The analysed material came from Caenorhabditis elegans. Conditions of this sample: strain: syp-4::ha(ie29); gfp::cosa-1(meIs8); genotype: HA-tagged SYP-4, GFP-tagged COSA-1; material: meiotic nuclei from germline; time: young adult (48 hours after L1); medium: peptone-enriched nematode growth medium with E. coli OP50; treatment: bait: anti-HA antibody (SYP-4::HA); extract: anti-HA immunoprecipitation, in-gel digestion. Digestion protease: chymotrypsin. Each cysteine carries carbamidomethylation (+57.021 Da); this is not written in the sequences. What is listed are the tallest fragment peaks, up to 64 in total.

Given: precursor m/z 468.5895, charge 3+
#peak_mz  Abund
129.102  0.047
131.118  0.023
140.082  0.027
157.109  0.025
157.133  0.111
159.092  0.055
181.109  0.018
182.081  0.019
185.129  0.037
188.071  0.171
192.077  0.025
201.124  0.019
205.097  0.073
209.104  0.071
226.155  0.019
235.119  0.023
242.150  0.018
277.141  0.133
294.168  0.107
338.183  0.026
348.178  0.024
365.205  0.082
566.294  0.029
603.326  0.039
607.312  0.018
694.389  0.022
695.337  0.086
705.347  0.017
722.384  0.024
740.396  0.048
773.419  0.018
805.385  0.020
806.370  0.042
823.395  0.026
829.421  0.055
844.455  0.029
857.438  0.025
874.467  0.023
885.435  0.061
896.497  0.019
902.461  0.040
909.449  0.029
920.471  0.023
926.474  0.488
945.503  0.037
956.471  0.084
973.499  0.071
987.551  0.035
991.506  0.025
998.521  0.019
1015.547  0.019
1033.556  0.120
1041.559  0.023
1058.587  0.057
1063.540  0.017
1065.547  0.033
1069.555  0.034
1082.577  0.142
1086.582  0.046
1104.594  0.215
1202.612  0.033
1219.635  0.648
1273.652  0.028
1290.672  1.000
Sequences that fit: {"IAHRPPEREIW": "99%"}
Modifications: none
Monoisotopic mass: 1402.7470 Da
Mass error: -0.2 ppm
Backbone bonds with an ion: 8 of 10
Order not fixed by the main ion series: P6-E7, R8-E9
Peak identities: 205.10 is y1+ +W, 603.33 is y4+ +REI, 829.42 is y6+ +PE, 926.47 is y7+ +P, 1082.58 is y8+ +R, 1219.64 is y9+ +H, 1290.67 is y10+ +A, 185.13 is b2+ +IA, 1086.58 is b9+, 909.45 is y7-NH3+, 1065.55 is y8-NH3+, 1202.61 is y9-NH3+, 1273.65 is y10-NH3+, 1069.56 is b9-NH3+, 157.13 is a2+, 1058.59 is a9+, 181.11 is internal AH-CO, 209.10 is internal AH, 294.17 is internal HR, 365.21 is internal AHR, 722.38 is internal PPEREI, 159.09 is W immonium